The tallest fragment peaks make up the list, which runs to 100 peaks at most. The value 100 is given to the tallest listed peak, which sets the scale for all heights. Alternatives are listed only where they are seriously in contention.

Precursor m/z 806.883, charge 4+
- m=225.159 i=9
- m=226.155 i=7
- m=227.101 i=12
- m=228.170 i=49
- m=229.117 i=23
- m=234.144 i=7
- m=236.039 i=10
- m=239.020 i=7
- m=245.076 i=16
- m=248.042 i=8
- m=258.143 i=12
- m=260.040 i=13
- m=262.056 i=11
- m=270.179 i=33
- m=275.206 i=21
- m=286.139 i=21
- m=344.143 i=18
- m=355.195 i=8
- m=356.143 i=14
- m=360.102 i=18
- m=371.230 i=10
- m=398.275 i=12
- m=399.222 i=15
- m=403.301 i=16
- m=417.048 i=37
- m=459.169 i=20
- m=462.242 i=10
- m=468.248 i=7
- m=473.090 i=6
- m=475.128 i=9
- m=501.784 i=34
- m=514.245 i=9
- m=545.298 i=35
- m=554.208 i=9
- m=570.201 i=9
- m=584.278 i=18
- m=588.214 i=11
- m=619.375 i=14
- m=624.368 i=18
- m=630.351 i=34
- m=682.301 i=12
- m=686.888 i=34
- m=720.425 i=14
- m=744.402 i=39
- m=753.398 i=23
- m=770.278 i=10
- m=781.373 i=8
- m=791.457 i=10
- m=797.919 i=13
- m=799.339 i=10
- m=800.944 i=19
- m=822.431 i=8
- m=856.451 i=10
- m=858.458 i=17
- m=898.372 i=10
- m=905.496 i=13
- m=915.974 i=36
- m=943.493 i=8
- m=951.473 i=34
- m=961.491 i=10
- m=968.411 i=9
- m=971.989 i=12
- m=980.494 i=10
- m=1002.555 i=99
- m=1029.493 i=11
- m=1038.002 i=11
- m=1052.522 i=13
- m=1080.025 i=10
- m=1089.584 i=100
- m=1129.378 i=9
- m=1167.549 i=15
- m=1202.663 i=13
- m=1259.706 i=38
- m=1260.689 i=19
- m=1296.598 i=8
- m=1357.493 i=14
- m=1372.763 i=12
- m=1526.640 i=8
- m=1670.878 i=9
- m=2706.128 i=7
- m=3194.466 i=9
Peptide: GIVKPEES[+79.9663]ETDEDDLDLGISPNATSEKKK (fair, 70%) / GIVKPEESET[+79.9663]DEDDLDLGISPNATSEKKK (speculative, 25%)
Taxon: Arabidopsis thaliana; Neutral mass: 3223.503 Da
Peak annotations (first sequence): internal KP (226.155); internal PE (227.101); internal VK (228.170); internal DL (229.117); internal DE (245.076); internal EK (258.143); b3 (270.179); y2 (275.206); internal DLG (286.139); internal DDL (344.143); internal KPE (355.195); internal PEE (356.143); internal DED (360.102); internal LGIS (371.230); b4 (398.275); internal LDLG (399.222); y3 (403.301); internal DDLD (459.169); internal DEDD (475.128); y9++ (501.784); y10++ (545.298); b11-H3PO4++ (584.278); y5 (619.375); b6 (624.368); y12++ (630.351); y13++ (686.888); y6 (720.425); y14++ (744.402); y7 (791.457); y15++ (800.944); b8-H3PO4 (822.431); y16++ (858.458); y8 (905.496); y17++ (915.974); b9-H3PO4 (951.473); y18-NH3++ (971.989); y18++ (980.494); y9 (1002.555); y19-NH3++ (1029.493); y19++ (1038.002); b10-H3PO4 (1052.522); y20-NH3++ (1080.025); y10 (1089.584); b11-H3PO4 (1167.549); y11 (1202.663); y12 (1259.706); y12 iso1 (1260.689); b12-H3PO4 (1296.598); y13 (1372.763); b14-H3PO4 (1526.640)

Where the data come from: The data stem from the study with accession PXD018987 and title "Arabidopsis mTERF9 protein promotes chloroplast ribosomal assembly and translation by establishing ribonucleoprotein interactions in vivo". Species sampled: Arabidopsis thaliana. The instrument used was Q Exactive.